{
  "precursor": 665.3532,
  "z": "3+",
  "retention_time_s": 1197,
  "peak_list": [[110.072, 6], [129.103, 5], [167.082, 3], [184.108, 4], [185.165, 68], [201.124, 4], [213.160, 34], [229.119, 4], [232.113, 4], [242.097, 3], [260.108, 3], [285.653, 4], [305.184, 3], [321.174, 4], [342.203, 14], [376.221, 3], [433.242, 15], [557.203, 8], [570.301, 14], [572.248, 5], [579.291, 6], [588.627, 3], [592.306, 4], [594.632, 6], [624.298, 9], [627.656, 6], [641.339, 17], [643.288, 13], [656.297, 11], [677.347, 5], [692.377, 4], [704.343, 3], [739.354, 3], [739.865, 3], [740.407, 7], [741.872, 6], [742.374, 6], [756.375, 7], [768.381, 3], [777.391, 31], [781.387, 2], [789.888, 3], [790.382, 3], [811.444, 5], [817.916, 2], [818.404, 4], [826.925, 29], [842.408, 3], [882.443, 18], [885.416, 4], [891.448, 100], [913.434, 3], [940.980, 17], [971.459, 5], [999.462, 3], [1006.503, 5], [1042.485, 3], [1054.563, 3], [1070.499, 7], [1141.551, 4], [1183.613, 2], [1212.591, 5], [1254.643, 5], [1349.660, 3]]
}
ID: LVEVAEREGAEAVAHGATGK
Estimated probability: 99%
Formula: C84H140N26O30 | Calculated mass: 1993.0229 Da | Bond coverage: 13 of 19 | Measured neutral mass: 1993.038 Da | Stretches of unproven order: E6-A10, T18-K20
Explained peaks: y3 305.184 | y4 376.221 | y5 433.242 | y6 570.301 | y6++ 285.653 | y7++ 321.174 | y8 740.407 | y9 811.444 | y15++ 741.872 | y16++ 777.391 | y17++ 826.925 | y18++ 891.448 | y18+++ 594.632 | y19++ 940.980 | y19+++ 627.656 | b2 213.160 | b3 342.203 | b10 1054.563 | b11++ 592.306 | b12 1254.643 | y1-H2O 129.103 | y16-H2O++ 768.381 | y17-H2O++ 817.916 | y17-NH3++ 818.404 | y18-H2O++ 882.443 | a2 185.165 | VE-CO internal 201.124 | VE internal 229.119 | H immonium 110.072 | y15++ M+1 742.374
Looks chimeric with: QMANEIASYM[+15.9949]R, charge 2, m/z 665.30; its peaks: b2 260.108 | y4 572.248 | y5 643.288 | y6 756.375 | y7 885.416 | y8 999.462 | y9 1070.499

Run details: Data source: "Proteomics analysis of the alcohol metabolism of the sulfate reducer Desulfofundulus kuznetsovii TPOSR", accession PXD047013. This one is from Desulfofundulus sp. TPOSR. Recorded for this sample: strain: TPOSR (DSM 110707); genome: GCF_011393055.1; material: cells; treatment: lactate (20 mM) as electron donor; time: mid-exponential phase. Peptides were generated by digestion with trypsin. Fragment spectra were generated by HCD and measured on Orbitrap Exploris 480.